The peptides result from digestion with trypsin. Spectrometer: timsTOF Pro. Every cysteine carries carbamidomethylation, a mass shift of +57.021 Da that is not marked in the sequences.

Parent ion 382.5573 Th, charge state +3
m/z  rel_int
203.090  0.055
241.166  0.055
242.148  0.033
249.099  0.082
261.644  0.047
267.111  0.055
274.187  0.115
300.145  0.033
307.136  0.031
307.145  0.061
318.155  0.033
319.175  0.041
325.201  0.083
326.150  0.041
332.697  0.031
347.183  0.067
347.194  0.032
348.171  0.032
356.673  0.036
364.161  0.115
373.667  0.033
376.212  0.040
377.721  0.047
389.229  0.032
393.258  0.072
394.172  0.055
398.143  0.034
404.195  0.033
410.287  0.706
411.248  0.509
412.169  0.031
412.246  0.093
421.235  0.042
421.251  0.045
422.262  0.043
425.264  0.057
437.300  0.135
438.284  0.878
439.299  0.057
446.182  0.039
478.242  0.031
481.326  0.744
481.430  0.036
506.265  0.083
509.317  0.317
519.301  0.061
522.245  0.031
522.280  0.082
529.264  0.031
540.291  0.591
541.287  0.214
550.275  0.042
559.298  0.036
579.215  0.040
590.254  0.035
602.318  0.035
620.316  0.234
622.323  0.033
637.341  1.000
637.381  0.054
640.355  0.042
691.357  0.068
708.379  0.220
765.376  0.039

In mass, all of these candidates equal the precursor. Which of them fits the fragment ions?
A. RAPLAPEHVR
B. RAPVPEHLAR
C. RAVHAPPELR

A; RAPLAPEHVR.

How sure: 99%
Peaks accounted for:
m/z 274.187: y2
m/z 411.248: y3
m/z 540.291: y4
m/z 637.341: y5
m/z 319.175: y5++
m/z 708.379: y6
m/z 325.201: b3
m/z 438.284: b4
m/z 509.317: b5
m/z 522.280: y4-H2O
m/z 261.644: y4-H2O++
m/z 620.316: y5-NH3
m/z 691.357: y6-NH3
m/z 421.251: b4-NH3
m/z 410.287: a4
m/z 481.326: a5
m/z 249.099: int(EH-H2O)
m/z 267.111: int(EH)
m/z 364.161: int(PEH)